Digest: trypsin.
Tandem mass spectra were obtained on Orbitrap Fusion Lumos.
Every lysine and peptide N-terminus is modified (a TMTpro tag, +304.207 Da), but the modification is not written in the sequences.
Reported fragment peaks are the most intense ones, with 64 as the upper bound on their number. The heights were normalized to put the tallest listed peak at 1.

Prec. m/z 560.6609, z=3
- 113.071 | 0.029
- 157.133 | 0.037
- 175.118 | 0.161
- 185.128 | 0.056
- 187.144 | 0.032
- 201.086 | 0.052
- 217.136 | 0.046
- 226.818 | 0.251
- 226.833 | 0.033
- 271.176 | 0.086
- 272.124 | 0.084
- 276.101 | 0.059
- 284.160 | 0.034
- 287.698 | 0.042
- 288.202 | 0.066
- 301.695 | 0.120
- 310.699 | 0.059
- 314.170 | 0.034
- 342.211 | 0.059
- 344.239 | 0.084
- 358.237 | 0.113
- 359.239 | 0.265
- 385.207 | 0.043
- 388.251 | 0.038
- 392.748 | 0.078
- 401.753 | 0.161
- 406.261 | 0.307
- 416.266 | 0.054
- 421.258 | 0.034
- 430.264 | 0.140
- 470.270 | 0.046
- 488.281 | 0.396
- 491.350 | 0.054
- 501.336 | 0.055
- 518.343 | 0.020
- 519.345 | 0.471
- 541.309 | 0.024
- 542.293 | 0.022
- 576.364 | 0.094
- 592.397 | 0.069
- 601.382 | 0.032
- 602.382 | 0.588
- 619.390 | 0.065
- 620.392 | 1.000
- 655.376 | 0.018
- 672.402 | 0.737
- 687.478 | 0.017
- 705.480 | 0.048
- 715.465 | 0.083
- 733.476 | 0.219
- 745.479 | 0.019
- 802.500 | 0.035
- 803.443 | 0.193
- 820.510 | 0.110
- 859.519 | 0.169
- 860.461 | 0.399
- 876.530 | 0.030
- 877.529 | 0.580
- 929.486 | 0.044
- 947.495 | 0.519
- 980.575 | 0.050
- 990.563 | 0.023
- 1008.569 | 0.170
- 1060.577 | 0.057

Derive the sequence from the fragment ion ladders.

Converting the precursor at m/z 560.6609 (3+) to neutral mass gives 1678.961 Da.

Reading the y ions from the C-terminus, with water plus a proton (19.018) as the start:
y1 175.118: +156.100 = R
y2 288.202: +113.084 = L/I
y3 359.239: +71.037 = A
y4 488.281: +129.042 = E
y6 672.402: +184.121 = perhaps A + L/I (order unknown)
y7 803.443: +131.041 = M
y8 860.461: +57.018 = G
y9 947.495: +87.034 = S
y10 1060.577: +113.082 = L/I
Difference between MH+ and the last y ion: 619.39 = a gap (residues unknown)

b ladder as read from the N-terminus, with a proton (1.007) as the base:
b1 406.261: +405.254 = T with the terminal +304.21
b2 519.345: +113.084 = L/I
b3 620.392: +101.047 = T
b4 733.476: +113.084 = L/I
b5 820.510: +87.034 = S
b6 877.529: +57.019 = G
b7 1008.569: +131.040 = M

What the steps support is TLTLSGM(184.121 Da)EALR; they leave the rest open. Any L could be I.

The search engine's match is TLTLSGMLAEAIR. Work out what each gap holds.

184.121: LA, 184.121 by calculation
The whole peptide comes to 1678.961 Da, against 1678.961 measured.

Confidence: 99%
Assignments: b3+ (620.392), y6+ (672.402), b3-H2O+ (602.382), b6+ (877.529), y9+ (947.495), b2+ (519.345), y8+ (860.461), y4+ (488.281), b1+ (406.261), y3+ (359.239), b4+ (733.476), y7+ (803.443), b7+ (1008.569), b6-H2O+ (859.519), y1+ (175.118), b5+ (820.510), y2-NH3+ (271.176), int AEA (272.124), b4-H2O+ (715.465), a3+ (592.397), y2+ (288.202), y3-NH3+ (342.211), int SGM (276.101), y10+ (1060.577), int LA (185.128), b2-H2O+ (501.336), a2+ (491.350), int AE (201.086), a7+ (980.575), a4+ (705.480), y4-H2O+ (470.270), y9-H2O+ (929.486), int LAEA (385.207), int LA-CO (157.133), b5-H2O+ (802.500), int LAE (314.170), y5-H2O+ (541.309), b7-H2O+ (990.563), y5-NH3+ (542.293), y6-NH3+ (655.376)